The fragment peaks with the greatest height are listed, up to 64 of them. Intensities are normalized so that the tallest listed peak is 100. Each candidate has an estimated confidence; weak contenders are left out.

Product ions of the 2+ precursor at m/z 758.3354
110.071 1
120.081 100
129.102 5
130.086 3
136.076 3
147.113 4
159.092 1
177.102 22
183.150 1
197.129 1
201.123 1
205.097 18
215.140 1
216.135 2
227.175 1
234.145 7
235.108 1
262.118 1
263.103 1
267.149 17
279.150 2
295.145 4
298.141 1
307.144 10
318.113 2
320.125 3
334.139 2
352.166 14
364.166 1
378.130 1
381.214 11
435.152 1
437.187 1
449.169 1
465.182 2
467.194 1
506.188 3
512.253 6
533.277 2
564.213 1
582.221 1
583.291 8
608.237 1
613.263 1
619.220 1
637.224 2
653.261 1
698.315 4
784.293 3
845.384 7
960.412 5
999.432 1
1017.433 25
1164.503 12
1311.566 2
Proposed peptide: GFFFGDFDAMFSK [0.99]
Modified residues: none
Intensity explained: 87%
Bond coverage: 11 of 12
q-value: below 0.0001
Measured neutral mass: 1514.656 Da
Annotation:
| m/z | ion |
|---|---|
| 120.081 | imm(F) |
| 1017.433 | y9 |
| 177.102 | a2 |
| 205.097 | b2 |
| 267.149 | int(FF-28) |
| 352.166 | b3 |
| 1164.503 | y10 |
| 381.214 | y3 |
| 583.291 | y5 |
| 234.145 | y2 |
| 845.384 | y7 |
| 512.253 | y4 |
| 960.412 | y8 |
| 129.102 | y1-18 |
| 147.113 | y1 |
| 295.145 | int(FF) |
| 698.315 | y6 |
| 320.125 | int(FGD) |
| 130.086 | y1-17 |
| 1311.566 | y11 |
| 334.139 | int(FDA) |
| 318.113 | int(DAM) |
| 216.135 | y2-18 |
| 465.182 | int(FDAM) |
| 467.194 | int(FFGD) |
| 263.103 | int(DF) |
| 449.169 | int(DFDA) |
| 235.108 | int(FS) |
| 437.187 | int(AMFS) |
| 435.152 | int(GDFD) |
| 378.130 | int(DFD) |
| 999.432 | y9-18 |

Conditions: Taxonomy: Maribacter sp. MAR_2009_72. Experimental condition: strain: MAR_2009_72 (DSM 29384); material: cells; medium: HaHa_100V with 0.3 g/L casamino acids; treatment: galactose; dose: 2 g/L; time: harvest at OD600 0.25. Digestion was done with trypsin. Instrument: Q Exactive HF (fragmentation by HCD).